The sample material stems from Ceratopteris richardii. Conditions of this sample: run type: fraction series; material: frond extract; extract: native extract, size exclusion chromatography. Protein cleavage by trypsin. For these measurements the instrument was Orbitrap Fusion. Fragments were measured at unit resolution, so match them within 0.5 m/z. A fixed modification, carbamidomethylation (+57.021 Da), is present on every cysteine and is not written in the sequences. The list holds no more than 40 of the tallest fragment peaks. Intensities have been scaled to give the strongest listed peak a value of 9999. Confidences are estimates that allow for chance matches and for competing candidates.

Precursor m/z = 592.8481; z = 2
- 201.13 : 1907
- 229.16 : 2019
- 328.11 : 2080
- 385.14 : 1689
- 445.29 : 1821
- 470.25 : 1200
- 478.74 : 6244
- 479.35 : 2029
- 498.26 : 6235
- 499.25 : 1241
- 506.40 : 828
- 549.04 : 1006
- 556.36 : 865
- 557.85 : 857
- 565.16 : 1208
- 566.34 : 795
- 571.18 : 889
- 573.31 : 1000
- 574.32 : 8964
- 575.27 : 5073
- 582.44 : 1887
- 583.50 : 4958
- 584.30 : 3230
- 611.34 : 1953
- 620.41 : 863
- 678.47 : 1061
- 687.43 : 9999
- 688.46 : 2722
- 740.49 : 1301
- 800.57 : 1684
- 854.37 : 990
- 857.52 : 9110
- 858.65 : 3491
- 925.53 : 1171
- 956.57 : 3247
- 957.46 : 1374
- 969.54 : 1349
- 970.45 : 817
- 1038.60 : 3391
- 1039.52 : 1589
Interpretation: DIVGILENAIK
Reliability: 0.99
Next best: none in contention
Molecular formula: C53H93N13O17; Calculated monoisotopic mass: 1183.6812 Da; Backbone bonds with an ion: 9 of 10; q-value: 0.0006; Taxon: Ceratopteris richardii
Assignments: 445.29 [y4], 574.32 [y5], 687.43 [y6], 800.57 [y7], 857.52 [y8], 956.57 [y9], 478.74 [y9^2+], 229.16 [b2], 328.11 [b3], 385.14 [b4], 498.26 [b5], 611.34 [b6], 740.49 [b7], 854.37 [b8], 925.53 [b9], 1038.60 [b10], 556.36 [y5-18], 201.13 [a2], 583.50 [precursor-18^2+], 499.25 [b5 isotope], 688.46 [y6 isotope], 858.65 [y8 isotope], 957.46 [y9 isotope], 1039.52 [b10 isotope]